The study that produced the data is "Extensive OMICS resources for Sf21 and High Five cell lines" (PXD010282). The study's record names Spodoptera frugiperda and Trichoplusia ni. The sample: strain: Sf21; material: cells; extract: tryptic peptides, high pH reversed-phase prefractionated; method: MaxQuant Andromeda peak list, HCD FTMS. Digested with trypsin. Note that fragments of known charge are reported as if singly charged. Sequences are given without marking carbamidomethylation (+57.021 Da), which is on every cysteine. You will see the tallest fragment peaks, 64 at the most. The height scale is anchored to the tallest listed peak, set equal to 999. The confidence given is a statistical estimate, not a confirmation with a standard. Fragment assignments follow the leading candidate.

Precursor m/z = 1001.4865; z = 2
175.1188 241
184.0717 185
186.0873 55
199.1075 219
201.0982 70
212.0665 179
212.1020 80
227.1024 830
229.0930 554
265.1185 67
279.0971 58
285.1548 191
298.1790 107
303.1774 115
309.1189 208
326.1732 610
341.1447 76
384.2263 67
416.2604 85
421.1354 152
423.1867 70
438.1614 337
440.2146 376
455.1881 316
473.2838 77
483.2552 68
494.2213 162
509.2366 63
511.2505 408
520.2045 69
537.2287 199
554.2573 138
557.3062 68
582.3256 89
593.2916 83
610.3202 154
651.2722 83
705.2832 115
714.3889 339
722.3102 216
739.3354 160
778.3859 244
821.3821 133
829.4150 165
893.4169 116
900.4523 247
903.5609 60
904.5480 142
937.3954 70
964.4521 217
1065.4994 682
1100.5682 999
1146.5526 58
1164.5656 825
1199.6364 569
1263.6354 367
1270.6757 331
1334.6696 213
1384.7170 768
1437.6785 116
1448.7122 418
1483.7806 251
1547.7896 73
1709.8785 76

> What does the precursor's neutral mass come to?
Multiplying (m/z − 1.00728) by 2 gives a neutral mass of 2000.958 Da.

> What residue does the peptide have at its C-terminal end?
Arginine, R.

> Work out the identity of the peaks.
y1 175.12; y2 303.18; y3 416.26; y6 778.39; y7 893.42; y8 964.45; y9 1065.50; y10 1164.57; y11 1263.64; y12 1334.67; y13 1448.71; y14 1547.79; b2 229.09; b4 455.19; b5 554.26; b7 739.34; y6-CH4SO 714.39; y7-CH4SO 829.42; y8-CH4SO 900.45; y10-CH4SO 1100.57; y10-H2O 1146.55; y11-CH4SO 1199.64; y12-CH4SO 1270.68; y13-CH4SO 1384.72; y14-CH4SO 1483.78; y16-CH4SO 1709.88; b2-NH3 212.07; b3-NH3 309.12; b4-NH3 438.16; b5-NH3 537.23; b6-NH3 651.27; b7-NH3 722.31; b8-NH3 821.38; a2 201.10; int(NA) 186.09; int(PE-CO) 199.11; int(NP) 212.10; int(PE) 227.10; int(VNA) 285.15; int(PEV) 326.17; int(NPE) 341.14; int(VNAV) 384.23; int(NPEV) 440.21; int(PEVNA) 511.25; int(PEVNAV) 610.32

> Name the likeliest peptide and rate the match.
NNPEVNAVVTADNTM[+15.9949]IQR (prob. 0.99)

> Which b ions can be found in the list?
b2, b4, b5 and b7.

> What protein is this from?
Kinesin-related protein 4 (LOC118263352, A0A9R0F4D2, Spodoptera frugiperda), residues 327 to 344; it is shared, with other genes numbering 1.

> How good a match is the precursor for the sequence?
The deviation from the calculated m/z of 1001.4866 is -0.1 ppm.

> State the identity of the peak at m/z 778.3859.
Ion y6 is the peak at m/z 778.3859: the last 6 residues (NTMIQR), charge 1+.